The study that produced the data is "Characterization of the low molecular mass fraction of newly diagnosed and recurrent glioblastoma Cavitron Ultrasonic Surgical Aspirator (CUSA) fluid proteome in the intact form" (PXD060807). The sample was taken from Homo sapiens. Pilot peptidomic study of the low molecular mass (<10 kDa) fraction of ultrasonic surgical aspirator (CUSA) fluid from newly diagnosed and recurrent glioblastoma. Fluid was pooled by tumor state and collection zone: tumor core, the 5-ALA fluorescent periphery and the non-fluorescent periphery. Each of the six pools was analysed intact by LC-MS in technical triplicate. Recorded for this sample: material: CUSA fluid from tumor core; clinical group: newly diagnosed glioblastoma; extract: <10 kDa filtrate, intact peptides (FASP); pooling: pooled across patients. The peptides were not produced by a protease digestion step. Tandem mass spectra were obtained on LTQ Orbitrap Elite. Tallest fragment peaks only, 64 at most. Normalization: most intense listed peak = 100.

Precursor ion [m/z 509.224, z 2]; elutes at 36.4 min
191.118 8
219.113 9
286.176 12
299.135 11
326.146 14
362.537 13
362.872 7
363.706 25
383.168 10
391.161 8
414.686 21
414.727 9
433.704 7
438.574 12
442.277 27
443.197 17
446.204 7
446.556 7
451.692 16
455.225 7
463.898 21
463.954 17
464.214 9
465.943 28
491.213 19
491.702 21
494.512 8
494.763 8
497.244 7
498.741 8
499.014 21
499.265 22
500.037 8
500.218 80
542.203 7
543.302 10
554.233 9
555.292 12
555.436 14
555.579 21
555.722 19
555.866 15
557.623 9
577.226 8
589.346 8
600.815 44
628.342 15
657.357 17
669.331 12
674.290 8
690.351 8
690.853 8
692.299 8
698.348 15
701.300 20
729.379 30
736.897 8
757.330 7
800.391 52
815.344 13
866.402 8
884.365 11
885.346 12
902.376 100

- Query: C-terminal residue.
  Proline (P).

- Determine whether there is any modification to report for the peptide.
  No, nothing to report.

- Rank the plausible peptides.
    GGGPGGGNFGGSP (0.99)

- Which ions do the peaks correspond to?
  299.135 [y4-H2O] | 326.146 [b5] | 383.168 [b6] | 446.204 [y5-H2O] | 464.214 [y5] | 500.218 [precursor-H2O²⁺] | 554.233 [b8] | 674.290 [y8-H2O] | 692.299 [y8] | 701.300 [b9] | 815.344 [b11] | 884.365 [b12-H2O] | 885.346 [b12-NH3] | 902.376 [b12]

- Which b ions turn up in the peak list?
  b5, b6, b8, b9, b11 and b12.

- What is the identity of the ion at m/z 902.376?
  Peak m/z 902.376 -> b12: the first 12 residues (GGGPGGGNFGGS), charge 1+.

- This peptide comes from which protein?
  Heterogeneous nuclear ribonucleoproteins A2/B1 (HNRNPA2B1, P22626), residues 248 to 260.